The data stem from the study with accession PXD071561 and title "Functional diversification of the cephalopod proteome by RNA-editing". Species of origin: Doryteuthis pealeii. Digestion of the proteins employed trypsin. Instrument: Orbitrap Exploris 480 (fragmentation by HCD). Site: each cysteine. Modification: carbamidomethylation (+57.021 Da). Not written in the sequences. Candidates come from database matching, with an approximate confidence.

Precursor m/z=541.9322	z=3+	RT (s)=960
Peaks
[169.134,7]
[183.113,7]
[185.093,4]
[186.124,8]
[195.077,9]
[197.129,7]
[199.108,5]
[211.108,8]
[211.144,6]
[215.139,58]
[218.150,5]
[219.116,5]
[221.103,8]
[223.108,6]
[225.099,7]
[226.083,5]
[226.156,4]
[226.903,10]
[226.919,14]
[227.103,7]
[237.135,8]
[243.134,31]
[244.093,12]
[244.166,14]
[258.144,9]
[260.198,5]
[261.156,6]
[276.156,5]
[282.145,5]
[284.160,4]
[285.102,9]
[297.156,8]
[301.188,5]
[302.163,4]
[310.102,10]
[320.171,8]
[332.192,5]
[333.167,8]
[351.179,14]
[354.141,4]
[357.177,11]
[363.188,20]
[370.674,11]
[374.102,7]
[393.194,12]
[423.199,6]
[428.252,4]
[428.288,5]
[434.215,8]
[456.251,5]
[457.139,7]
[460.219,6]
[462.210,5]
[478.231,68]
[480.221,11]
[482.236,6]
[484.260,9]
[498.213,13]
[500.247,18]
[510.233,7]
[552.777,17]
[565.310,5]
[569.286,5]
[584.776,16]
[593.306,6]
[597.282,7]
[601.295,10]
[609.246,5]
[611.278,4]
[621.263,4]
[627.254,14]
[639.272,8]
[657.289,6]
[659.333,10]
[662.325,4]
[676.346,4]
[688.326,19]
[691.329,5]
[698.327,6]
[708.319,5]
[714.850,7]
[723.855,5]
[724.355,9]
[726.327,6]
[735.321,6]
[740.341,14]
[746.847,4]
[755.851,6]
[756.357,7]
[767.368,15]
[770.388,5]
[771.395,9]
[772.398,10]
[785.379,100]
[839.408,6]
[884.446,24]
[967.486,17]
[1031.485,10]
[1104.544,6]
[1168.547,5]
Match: LENVHM(+15.99)VPSTHSEK
Posterior probability: 99%
Chemical formula: C68H110N20O24S
Theoretical neutral mass: 1622.7723 Da
Explained intensity: 63%
Source protein: Dixin (Dix, A0A8E6UIC7)
Measured neutral mass: 1622.775 Da
Peak labels: 785.379: y7, 215.139: a2, 243.134: b2, 884.446: y8, 363.188: y3, 688.326: y6, 500.247: y4, 967.486: y9-CH4SO, 552.777: y10-CH4SO(2+), 584.776: y10(2+), 767.368: y7-H2O, 351.179: internal NVH, 740.341: b6, 498.213: internal NVHM(+15.99), 244.093: internal EN, 393.194: y7(2+), 480.221: internal ENVH, 370.674: b6(2+), 357.177: b3, 1031.485: y9, 601.295: y5, 659.333: y12-CH4SO(2+), 285.102: internal HM(+15.99), 258.144: y2-H2O, 434.215: y8-NH3(2+), 639.272: internal PSTHSE, 297.156: b5(2+), 237.135: internal VH, 197.129: internal VP, 225.099: internal HS, 510.233: internal PSTHS, 756.357: y13(2+)+i, 169.134: internal VP-CO, 1104.544: y10-CH4SO, 460.219: b8-NH3(2+), 482.236: y4-H2O, 839.408: b7, 593.306: b5, 423.199: internal PSTH, 755.851: y13(2+), 1168.547: y10, 691.329: y12(2+), 723.855: y13-CH4SO(2+), 226.083: internal EN-H2O, 276.156: y2, 456.251: b4, 565.310: a5, 185.093: internal PS, 428.252: a4, 746.847: y13-H2O(2+), 676.346: b6-CH4SO, 284.160: internal VPS, 354.141: internal HSE